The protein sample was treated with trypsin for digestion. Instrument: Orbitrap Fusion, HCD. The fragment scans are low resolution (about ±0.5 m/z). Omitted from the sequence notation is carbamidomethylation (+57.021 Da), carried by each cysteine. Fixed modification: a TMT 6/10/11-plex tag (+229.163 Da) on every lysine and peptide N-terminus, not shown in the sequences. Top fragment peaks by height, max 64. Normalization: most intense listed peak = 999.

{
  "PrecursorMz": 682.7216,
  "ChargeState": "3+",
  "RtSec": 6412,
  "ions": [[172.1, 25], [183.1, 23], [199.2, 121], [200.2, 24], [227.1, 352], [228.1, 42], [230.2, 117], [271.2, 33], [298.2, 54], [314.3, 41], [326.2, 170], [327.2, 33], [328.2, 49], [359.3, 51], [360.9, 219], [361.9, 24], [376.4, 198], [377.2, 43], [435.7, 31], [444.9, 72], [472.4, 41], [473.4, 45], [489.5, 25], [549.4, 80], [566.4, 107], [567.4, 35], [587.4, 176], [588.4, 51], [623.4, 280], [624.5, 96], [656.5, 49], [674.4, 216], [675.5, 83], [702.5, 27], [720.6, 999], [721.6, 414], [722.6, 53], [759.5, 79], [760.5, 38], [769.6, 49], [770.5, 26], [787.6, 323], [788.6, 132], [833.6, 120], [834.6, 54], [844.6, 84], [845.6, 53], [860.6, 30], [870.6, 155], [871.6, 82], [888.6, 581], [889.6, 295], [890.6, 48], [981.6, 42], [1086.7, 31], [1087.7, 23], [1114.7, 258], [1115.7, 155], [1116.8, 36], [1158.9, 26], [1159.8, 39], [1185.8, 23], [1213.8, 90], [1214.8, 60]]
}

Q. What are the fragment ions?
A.
376.4 y(1) +K
566.4 y(2) +W[Trp->Kynurenin]
623.4 y(3) +G
720.6 y(4) +P
360.9 y(4)²⁺
833.6 y(5) +L
1158.9 y(8) +PEV
844.6 y(13)²⁺
472.4 b(2) +EL
587.4 b(3) +D
674.4 b(4) +S
787.6 b(5) +I
888.6 b(6) +T
1114.7 b(8) +PE
1213.8 b(9) +V
702.5 y(4)-H2O
656.5 b(4)-H2O
769.6 b(5)-H2O
870.6 b(6)-H2O
759.5 a(5)
860.6 a(6)
377.2 y(1) isotope
567.4 y(2) isotope
588.4 b(3) isotope
624.5 y(3) isotope
675.5 b(4) isotope
721.6 y(4) isotope
770.5 b(5)-H2O isotope
788.6 b(5) isotope
834.6 y(5) isotope
871.6 b(6)-H2O isotope
889.6 b(6) isotope
1115.7 b(8) isotope
1214.8 b(9) isotope

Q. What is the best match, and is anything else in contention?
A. {"ELDSITPEVLPGW[Trp->Kynurenin]K": "probable"}

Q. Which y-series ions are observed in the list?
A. y1, y2, y3, y4, y5, y8 and y13.